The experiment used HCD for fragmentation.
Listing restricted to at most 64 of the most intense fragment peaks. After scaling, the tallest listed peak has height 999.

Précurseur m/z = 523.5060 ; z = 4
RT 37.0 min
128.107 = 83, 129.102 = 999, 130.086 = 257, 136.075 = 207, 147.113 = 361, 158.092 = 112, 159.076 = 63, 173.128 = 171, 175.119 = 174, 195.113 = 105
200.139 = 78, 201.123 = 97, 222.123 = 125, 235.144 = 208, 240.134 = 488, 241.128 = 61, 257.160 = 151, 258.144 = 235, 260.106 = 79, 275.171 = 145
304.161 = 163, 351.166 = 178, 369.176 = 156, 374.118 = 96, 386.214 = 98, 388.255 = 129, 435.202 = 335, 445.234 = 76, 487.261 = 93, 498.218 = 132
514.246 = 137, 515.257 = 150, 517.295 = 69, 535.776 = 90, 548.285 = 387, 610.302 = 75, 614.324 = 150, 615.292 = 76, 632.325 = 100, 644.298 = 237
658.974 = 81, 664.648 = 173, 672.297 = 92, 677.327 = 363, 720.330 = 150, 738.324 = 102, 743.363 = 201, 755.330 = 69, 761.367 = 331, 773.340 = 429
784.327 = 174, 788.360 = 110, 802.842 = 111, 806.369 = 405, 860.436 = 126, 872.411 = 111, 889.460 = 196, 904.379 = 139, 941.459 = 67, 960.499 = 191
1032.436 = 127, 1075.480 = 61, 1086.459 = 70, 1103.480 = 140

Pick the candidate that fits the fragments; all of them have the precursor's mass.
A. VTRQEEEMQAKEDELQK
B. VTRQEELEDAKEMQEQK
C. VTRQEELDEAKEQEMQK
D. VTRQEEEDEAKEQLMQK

Candidate A, VTRQEEEMQAKEDELQK.

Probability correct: 99%
Labelled peaks: {"129.102": "y1-H2O", "130.086": "y1-NH3", "147.113": "y1", "173.128": "a2", "201.123": "b2", "257.160": "y2-H2O", "258.144": "y2-NH3", "275.171": "y2", "374.118": "internal-EDE", "386.214": "internal-TRQ", "388.255": "y3", "445.234": "y7 2+", "515.257": "internal-TRQE", "517.295": "y4", "535.776": "y9-H2O 2+", "610.302": "y10 2+", "614.324": "b5", "615.292": "y5-NH3", "632.325": "y5", "664.648": "y16 3+", "743.363": "b6", "761.367": "y6", "872.411": "b7", "889.460": "y7", "960.499": "y8"}